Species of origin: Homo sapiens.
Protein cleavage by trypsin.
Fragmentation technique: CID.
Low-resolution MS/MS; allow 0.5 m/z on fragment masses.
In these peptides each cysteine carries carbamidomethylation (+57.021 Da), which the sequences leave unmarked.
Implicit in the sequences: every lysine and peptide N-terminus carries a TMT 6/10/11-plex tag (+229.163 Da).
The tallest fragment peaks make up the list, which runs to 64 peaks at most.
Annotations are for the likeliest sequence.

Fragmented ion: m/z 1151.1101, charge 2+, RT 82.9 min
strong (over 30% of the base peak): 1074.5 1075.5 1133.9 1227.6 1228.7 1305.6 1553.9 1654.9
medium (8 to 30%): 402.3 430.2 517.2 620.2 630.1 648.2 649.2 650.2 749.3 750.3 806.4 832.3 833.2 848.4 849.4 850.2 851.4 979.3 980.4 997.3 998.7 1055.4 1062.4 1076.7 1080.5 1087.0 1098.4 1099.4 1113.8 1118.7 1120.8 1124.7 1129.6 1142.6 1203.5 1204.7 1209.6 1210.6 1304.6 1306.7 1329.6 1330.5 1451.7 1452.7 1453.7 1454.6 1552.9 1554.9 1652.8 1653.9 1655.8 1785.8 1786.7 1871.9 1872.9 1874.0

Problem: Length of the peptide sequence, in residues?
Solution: It has 18 residues.

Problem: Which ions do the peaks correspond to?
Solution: 650.2 y5, 848.4 y7 +VV, 1074.5 y9 +PE, 1203.5 y10 +E, 1304.6 y11 +T, 1451.7 y12 +F, 1871.9 y16, 430.2 b2 +SI, 517.2 b3 +S, 648.2 b4 +M, 850.2 b6 +TT, 997.3 b7 +F, 1098.4 b8 +T, 1227.6 b9 +E, 832.3 b6-H2O, 979.3 b7-H2O, 980.4 b7-NH3, 1080.5 b8-H2O, 1209.6 b9-H2O, 402.3 a2, 620.2 a4, 749.3 b5 or y6, 649.2 b4+i, 849.4 y7+i, 851.4 b6+i

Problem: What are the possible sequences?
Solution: SISMTTFTEPEVVFLQSR
Assignment confidence: 90%
Not ruled out: none found

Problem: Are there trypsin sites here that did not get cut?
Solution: None.

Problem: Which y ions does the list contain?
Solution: y5, y7, y9, y10, y11, y12 and y16.

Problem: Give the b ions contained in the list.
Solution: b2, b3, b4, b6, b7, b8 and b9.